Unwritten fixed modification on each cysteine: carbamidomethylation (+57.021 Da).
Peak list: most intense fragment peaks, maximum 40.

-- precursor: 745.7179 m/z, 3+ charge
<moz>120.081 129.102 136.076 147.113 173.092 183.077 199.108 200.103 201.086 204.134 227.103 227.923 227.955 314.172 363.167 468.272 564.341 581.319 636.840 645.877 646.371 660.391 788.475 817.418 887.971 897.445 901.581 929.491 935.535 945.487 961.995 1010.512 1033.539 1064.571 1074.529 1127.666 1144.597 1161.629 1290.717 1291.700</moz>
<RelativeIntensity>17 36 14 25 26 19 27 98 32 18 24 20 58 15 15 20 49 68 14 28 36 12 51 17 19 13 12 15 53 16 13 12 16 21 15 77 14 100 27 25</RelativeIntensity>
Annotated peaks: 147.113 [y(1) +K] | 204.134 [y(2) +G] | 788.475 [y(7)] | 935.535 [y(8) +F] | 468.272 [y(8)^2] | 1064.571 [y(9) +E] | 1161.629 [y(10) +P] | 581.319 [y(10)^2] | 887.971 [y(15)^2] | 201.086 [b(2) +AE] | 314.172 [b(3) +I] | 817.418 [b(7)] | 945.487 [b(8) +Q] | 1074.529 [b(9) +E] | 129.102 [y(1)-H2O] | 1144.597 [y(10)-NH3] | 636.840 [y(11)-H2O^2] | 183.077 [b(2)-H2O] | 1010.512 [b(9)-CH4SO] | 173.092 [a(2)] | 199.108 [int(EP-CO)] | 227.103 [int(EP)] | 120.081 [Imm-F]
Match: AEIM(ox)KDLQEPEFSVRIEGK
Reliability: very strong, 99%
Precursor mass error: +2.9 ppm
Share of listed intensity explained: 56%
Bond coverage: 11 of 18
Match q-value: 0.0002
Measured neutral mass: 2234.132 Da
Order not fixed by the main ion series: A1-E2, K5-L7, S13-E17

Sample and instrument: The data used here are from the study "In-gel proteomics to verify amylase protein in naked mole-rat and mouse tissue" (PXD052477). Organisms in this study: Mus musculus and Heterocephalus glaber. Sample details: extract: in-gel tryptic digest. The protein sample was treated with trypsin for digestion. MS/MS on Orbitrap Exploris 480, fragmentation by HCD.